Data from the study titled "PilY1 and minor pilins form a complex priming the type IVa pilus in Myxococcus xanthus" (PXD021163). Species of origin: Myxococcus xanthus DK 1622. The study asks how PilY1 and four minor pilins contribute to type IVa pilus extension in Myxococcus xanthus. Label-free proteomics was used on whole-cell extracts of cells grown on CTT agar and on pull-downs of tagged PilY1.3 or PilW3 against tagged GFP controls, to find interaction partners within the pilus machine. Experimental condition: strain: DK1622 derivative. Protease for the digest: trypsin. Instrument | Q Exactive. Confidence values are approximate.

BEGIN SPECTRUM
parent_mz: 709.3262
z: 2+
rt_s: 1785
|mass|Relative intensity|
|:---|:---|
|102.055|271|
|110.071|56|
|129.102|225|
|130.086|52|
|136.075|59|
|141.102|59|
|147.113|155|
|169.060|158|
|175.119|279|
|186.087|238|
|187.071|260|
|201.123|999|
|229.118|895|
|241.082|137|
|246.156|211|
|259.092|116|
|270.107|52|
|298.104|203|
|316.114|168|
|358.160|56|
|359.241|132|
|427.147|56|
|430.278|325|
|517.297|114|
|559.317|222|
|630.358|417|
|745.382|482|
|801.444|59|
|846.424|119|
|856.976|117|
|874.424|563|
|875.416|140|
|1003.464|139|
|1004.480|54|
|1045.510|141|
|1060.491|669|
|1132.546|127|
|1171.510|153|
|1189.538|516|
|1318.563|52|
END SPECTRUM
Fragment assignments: 175.119 = y(1) +R, 246.156 = y(2) +A, 359.241 = y(3) +L, 430.278 = y(4) +A, 559.317 = y(5) +E, 630.358 = y(6) +A, 745.382 = y(7) +D, 874.424 = y(8) +E, 1003.464 = y(9) +E, 1060.491 = y(10) +G, 1189.538 = y(11) +E, 1318.563 = y(12) +E, 229.118 = b(2) +VE, 358.160 = b(3) +E, 1171.510 = y(11)-H2O, 201.123 = a(2), 169.060 = int(EG-H2O), 187.071 = int(EG), 241.082 = int(EE-H2O), 259.092 = int(EE), 298.104 = int(EEG-H2O), 316.114 = int(EEG), 102.055 = imm(E)
Top hit: VEEGEEDAEALAR
ID confidence: 0.99
Elemental formula: C57H92N16O26 | Precursor error: +0.7 ppm | Matched intensity: 80% | Cleavages seen: 12 of 12 | Source protein: 8-oxo-dGTP diphosphatase (MXAN_4335, Q1D4B4) | Taxon: Myxococcus xanthus | Observed mass: 1416.638 Da | Residues the ladder does not order: none